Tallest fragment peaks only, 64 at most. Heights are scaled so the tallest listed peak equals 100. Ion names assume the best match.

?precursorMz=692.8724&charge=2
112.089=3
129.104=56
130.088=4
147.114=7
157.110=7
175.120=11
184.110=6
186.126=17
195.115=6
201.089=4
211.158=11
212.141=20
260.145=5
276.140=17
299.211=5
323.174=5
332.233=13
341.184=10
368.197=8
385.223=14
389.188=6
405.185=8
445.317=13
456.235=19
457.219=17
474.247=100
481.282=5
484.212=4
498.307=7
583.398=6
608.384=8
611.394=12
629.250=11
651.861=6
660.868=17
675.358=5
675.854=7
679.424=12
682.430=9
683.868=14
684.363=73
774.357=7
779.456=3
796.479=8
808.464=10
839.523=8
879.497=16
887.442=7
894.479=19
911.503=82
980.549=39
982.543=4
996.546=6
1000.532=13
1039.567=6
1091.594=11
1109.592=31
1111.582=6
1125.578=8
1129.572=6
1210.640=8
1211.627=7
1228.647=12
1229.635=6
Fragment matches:
| m/z | ion |
|---|---|
| 175.120 | y1 +R |
| 474.247 | y4 +QGN |
| 774.357 | y7 +AND |
| 887.442 | y8 +I |
| 1000.532 | y9 +I |
| 1129.572 | y10 +E |
| 1228.647 | y11 +V |
| 385.223 | b3 +RVE |
| 498.307 | b4 +I |
| 611.394 | b5 +I |
| 682.430 | b6 +A |
| 796.479 | b7 +N |
| 911.503 | b8 +D |
| 1039.567 | b9 +Q |
| 1210.640 | b11 +GN |
| 157.110 | y1-H2O |
| 456.235 | y4-H2O |
| 457.219 | y4-NH3 |
| 1211.627 | y11-NH3 |
| 368.197 | b3-NH3 |
| 481.282 | b4-NH3 |
| 779.456 | b7-NH3 |
| 894.479 | b8-NH3 |
| 583.398 | a5 |
| 683.868 | p-H2O++ |
| 684.363 | p-NH3++ |
| 112.089 | imm R-NH3 |
Proposed peptide: RVEIIANDQGNR (prob. 0.75); or RVEILANDQGNR (prob. 0.25)
The I/L forms fit the peaks equally well.

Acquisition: Species of origin: Homo sapiens. Fragmentation was done with HCD.